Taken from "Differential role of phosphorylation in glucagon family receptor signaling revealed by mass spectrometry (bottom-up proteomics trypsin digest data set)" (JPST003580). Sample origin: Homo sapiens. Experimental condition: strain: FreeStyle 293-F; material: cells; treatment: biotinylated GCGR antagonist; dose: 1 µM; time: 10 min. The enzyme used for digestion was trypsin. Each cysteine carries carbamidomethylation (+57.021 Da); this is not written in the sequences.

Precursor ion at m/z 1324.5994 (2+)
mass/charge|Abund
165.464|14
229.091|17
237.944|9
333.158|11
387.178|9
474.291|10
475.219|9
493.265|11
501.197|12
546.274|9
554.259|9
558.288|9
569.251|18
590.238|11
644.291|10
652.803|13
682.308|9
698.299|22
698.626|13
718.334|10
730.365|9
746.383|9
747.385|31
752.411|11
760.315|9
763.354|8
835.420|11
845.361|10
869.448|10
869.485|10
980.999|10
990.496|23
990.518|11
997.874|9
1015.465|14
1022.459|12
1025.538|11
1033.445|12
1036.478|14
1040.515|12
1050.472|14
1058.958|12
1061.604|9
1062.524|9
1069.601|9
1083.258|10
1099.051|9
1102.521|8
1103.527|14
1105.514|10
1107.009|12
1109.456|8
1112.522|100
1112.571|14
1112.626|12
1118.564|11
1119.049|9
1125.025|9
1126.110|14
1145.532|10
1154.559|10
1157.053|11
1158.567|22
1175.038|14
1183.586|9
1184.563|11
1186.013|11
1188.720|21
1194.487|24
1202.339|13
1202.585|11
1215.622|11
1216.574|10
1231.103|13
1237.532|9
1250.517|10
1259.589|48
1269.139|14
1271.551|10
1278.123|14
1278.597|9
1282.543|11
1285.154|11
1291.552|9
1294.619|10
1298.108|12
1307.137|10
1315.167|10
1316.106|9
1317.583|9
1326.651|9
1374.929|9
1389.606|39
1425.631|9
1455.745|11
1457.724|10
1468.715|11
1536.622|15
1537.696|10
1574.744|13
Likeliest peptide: SLNAFNVGDDCPVFPGLFEFCSR - 90%
Modifications: only the fixed ones | Calculated mass: 2647.1835 Da | Precursor mass error: +0.3 ppm | Matched intensity: 21% | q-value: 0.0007 | Source protein: Histone deacetylase 3 (HDAC3, O15379) | Protein positions: 84-106 | Species: Homo sapiens | Precursor neutral mass: 2647.184 Da | Order not fixed by the main ion series: S1-V7, G8-V13, G16-L17, F20-R23
Fragment matches:
333.16 int NAF
569.25 y4
698.30 y5
746.38 b7
845.36 y6
1015.47 y8
1112.52 y9
1259.59 y10
1389.61 b13